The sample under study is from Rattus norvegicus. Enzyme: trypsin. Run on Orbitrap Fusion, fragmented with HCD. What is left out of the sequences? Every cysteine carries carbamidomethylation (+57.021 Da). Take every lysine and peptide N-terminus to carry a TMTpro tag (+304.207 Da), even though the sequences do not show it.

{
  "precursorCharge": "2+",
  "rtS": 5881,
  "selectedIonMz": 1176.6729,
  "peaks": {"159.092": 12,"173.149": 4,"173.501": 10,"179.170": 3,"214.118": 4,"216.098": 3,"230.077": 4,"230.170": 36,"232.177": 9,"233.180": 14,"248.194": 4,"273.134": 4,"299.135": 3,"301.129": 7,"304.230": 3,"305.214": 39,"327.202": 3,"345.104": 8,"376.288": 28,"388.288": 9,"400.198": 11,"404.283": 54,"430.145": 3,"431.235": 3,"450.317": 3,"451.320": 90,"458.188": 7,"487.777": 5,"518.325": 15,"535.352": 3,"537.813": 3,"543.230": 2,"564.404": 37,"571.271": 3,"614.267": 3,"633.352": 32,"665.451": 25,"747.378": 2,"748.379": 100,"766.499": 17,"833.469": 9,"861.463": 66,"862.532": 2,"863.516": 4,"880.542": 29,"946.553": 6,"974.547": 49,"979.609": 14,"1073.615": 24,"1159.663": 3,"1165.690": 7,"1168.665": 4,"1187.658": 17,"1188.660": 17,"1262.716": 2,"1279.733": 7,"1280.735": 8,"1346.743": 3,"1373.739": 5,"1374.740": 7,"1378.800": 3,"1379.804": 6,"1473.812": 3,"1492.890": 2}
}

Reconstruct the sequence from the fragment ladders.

For precursor m/z 1176.6729 and charge 2+: neutral mass 2351.331 Da.

y ladder from the C-terminus, baseline water + proton = 19.018:
y1 451.320: +432.302 = K(+304.21)
y2 564.404: +113.084 = L/I
y3 665.451: +101.047 = T
y4 766.499: +101.048 = T
y5 880.542: +114.043 = N
y6 979.609: +99.067 = V
y7 1165.690: +186.081 = W
y8 1279.733: +114.043 = N
y9 1378.800: +99.067 = V
Last y ion to MH+: 973.54 = residues left unassigned

b ladder (N-terminus first), start = proton (1.007):
b1 404.283: +403.276 = V with the terminal +304.21
b2 518.325: +114.042 = N
b3 633.352: +115.027 = D
b4 748.379: +115.027 = D
b5 861.463: +113.084 = L/I
b6 974.547: +113.084 = L/I
b7 1073.615: +99.068 = V
b8 1187.658: +114.043 = N
b9 1373.739: +186.081 = W

The sequence assigned to this spectrum is VNDDIIVNWVNTTLK, and its computed mass is 2351.335 Da. The masses do not tell L from I, so that choice is not read from the ladders.

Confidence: almost certain
Fragment annotation: 159.092 (imm(W)), 214.118 (internal VN), 216.098 (internal NT), 230.077 (internal ND), 273.134 (internal NW-CO), 301.129 (internal NW), 305.214 (tag ion), 327.202 (internal IVN), 345.104 (internal NDD), 376.288 (a1), 400.198 (internal VNW), 404.283 (b1), 451.320 (y1), 458.188 (internal NDDI), 518.325 (b2), 564.404 (y2), 633.352 (b3), 665.451 (y3), 748.379 (b4), 766.499 (y4), 833.469 (a5), 861.463 (b5), 862.532 (y5-H2O), 863.516 (y5-NH3), 880.542 (y5), 946.553 (a6), 974.547 (b6), 979.609 (y6), 1073.615 (b7), 1159.663 (a8), 1165.690 (y7), 1187.658 (b8), 1188.660 (b8 iso1), 1262.716 (y8-NH3), 1279.733 (y8), 1280.735 (y8 iso1), 1373.739 (b9), 1374.740 (b9 iso1), 1378.800 (y9)